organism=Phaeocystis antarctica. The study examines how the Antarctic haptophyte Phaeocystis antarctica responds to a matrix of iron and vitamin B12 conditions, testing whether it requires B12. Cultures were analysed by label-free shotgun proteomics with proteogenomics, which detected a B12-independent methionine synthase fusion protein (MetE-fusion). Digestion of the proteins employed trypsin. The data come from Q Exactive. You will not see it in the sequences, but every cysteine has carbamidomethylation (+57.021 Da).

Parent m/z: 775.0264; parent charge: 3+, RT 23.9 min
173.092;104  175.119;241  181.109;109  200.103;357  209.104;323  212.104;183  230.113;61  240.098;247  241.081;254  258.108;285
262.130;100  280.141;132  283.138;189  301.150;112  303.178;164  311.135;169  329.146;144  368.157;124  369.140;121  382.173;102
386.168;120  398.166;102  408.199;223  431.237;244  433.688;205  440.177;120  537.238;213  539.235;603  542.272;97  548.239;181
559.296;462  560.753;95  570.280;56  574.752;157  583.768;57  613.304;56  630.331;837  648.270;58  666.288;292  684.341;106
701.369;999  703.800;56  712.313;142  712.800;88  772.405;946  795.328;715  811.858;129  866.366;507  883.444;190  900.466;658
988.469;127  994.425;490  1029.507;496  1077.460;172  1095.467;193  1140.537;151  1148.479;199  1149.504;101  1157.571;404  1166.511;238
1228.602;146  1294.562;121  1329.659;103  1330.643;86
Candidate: HAAQEEEAQTAQEQAAAQQQR (prob. 99%)
Modified residues: none
Elemental formula: C92H147N33O38
Monoisotopic mass: 2322.0585 Da
Explained intensity: 90%
Measured neutral mass: 2322.057 Da
Order not shown by the fragments: H1-A2
Peak annotations: 173.092 is TA internal, 175.119 is y1, 181.109 is a2, 200.103 is AQ internal, 209.104 is b2, 212.104 is QT-H2O internal, 230.113 is QT internal, 240.098 is QE-H2O internal, 258.108 is QE internal, 262.130 is b3-H2O, 280.141 is b3, 301.150 is AQT internal, 303.178 is y2, 311.135 is AQE-H2O internal, 329.146 is AQE internal, 368.157 is QEQ-H2O internal, 386.168 is QEQ internal, 398.166 is b7^2, 408.199 is b4, 431.237 is y3, 433.688 is b8^2, 537.238 is b5, 539.235 is b10-H2O^2, 542.272 is y4-NH3, 548.239 is b10^2, 559.296 is y4, 570.280 is y10-H2O^2, 574.752 is b11-H2O^2, 613.304 is y5-NH3, 630.331 is y5, 648.270 is b6-H2O, 666.288 is b6, 684.341 is y6-NH3, 701.369 is y6, 703.800 is b13-NH3^2, 712.313 is b13^2, 772.405 is y7, 795.328 is b7, 811.858 is b15^2, 866.366 is b8, 883.444 is y8-NH3, 900.466 is y8, 994.425 is b9, 1029.507 is y9, 1077.460 is b10-H2O, 1095.467 is b10, 1140.537 is y10-NH3, 1157.571 is y10, 1166.511 is b11, 1228.602 is y11, 1294.562 is b12, 1329.659 is y12